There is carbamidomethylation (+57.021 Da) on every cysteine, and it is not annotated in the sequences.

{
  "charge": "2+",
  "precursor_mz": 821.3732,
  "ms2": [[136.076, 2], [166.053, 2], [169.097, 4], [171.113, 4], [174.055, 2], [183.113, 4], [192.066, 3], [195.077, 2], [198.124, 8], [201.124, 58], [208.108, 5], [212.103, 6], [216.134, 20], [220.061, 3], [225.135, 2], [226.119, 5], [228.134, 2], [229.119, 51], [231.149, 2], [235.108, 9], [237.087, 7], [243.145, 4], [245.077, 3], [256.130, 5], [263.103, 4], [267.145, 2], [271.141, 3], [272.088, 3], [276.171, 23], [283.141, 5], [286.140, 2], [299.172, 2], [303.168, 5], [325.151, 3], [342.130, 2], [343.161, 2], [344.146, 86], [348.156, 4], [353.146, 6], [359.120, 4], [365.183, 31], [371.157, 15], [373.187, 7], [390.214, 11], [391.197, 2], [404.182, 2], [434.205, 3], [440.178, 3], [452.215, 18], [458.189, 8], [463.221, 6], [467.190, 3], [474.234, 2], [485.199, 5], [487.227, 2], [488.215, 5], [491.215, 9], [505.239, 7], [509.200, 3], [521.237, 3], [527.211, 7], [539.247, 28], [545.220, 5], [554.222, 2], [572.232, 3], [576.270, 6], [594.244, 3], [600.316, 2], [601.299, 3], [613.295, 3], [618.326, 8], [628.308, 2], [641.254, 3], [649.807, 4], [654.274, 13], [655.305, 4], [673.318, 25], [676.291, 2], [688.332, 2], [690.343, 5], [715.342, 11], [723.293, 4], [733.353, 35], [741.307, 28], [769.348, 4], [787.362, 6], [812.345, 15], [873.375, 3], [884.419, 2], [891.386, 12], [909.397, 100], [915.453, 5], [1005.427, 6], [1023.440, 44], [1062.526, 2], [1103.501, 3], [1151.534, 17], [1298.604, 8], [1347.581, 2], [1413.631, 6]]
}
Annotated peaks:
ion	m/z
y1	237.09
y2	365.18
y3	452.22
y4	539.25
y5	654.27
y6	741.31
y7	812.35
y8	909.40
y9	1023.44
y10	1151.53
y10^2	576.27
y11	1298.60
y11^2	649.81
y12	1413.63
b2	229.12
b3	344.15
b4	491.22
b6	733.35
b10	1103.50
y2-NH3	348.16
y3-H2O	434.21
y4-H2O	521.24
y6-H2O	723.29
y8-H2O	891.39
y9-H2O	1005.43
b5-H2O	601.30
b6-H2O	715.34
b8-NH3	884.42
a2	201.12
a4	463.22
PA internal	169.10
SK-H2O internal	198.12
NP internal	212.10
SK internal	216.13
DF-CO internal	235.11
KN internal	243.15
PAS internal	256.13
DF internal	263.10
FK internal	276.17
NPA internal	283.14
SSK internal	303.17
PASD internal	371.16
FKN internal	390.21
DFK internal	391.20
PASDS internal	458.19
DFKN internal	505.24
PASDSS internal	545.22
Peptide: DLDFKNPASDSSKW[+31.9898] - strong
Modified residues: dioxidation on W14; Formula: C71H104N18O27; Monoisotopic mass: 1640.7318 Da; Mass error: +0.0 ppm; Explained intensity: 79%; Bond coverage: 12 of 13; Protein match: Enolase (enol-1, Q27527); Protein positions: 258-271; Observed mass: 1640.732 Da; Stretches of unproven order: D1-L2

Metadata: The sample was prepared from Caenorhabditis elegans. Experimental condition: strain: syp-4::ha(ie29); gfp::cosa-1(meIs8); genotype: HA-tagged SYP-4, GFP-tagged COSA-1; material: meiotic nuclei from germline; time: young adult (48 hours after L1); medium: peptone-enriched nematode growth medium with E. coli OP50; treatment: bait: anti-HA antibody (SYP-4::HA); extract: anti-HA immunoprecipitation, in-gel digestion. Digestion protease: chymotrypsin.